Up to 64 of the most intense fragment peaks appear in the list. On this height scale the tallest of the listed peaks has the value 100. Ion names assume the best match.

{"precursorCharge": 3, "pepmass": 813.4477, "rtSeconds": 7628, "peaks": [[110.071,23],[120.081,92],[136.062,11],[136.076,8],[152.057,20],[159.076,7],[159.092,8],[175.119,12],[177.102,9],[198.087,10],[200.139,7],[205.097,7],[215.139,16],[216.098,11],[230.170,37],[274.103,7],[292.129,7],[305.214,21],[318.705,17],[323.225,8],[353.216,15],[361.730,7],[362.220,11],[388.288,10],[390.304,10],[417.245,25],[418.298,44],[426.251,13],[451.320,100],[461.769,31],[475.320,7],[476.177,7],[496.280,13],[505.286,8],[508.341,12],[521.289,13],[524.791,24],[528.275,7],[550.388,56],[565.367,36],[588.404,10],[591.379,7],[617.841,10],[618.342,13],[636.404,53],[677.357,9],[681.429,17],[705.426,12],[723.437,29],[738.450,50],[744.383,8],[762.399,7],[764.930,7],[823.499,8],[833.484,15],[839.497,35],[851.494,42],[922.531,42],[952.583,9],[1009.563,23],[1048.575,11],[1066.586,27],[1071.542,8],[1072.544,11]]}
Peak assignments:
  120.081 immonium F
  159.076 internal AS
  177.102 internal GF-CO
  198.087 internal SQ-H2O
  205.097 internal GF
  215.139 internal LT
  216.098 internal SQ
  274.103 internal SDA
  292.129 internal SGF
  305.214 whole tag
  390.304 a1
  418.298 b1
  451.320 y1
  550.388 y2
  565.367 b2
  636.404 b3
  681.429 y3
  705.426 b4-H2O
  723.437 b4
  738.450 y4
  823.499 a5
  833.484 b5-H2O
  839.497 y5
  851.494 b5
  922.531 b6
  952.583 y6
  1009.563 b7
  1048.575 b8-H2O
  1066.586 b8
Assignment: [TMTpro]-IFASQASGFSDALTGMVK[TMTpro] 0.99
Modified residues: a TMTpro tag on the N-terminus and a TMTpro tag on K18
Precursor mass error: +1.7 ppm
Explained intensity: 64%
Neutral mass: 2437.321 Da

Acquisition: The biological material was derived from Homo sapiens. The proteins had been digested by trypsin. Data were collected with HCD fragmentation on Orbitrap Exploris 480.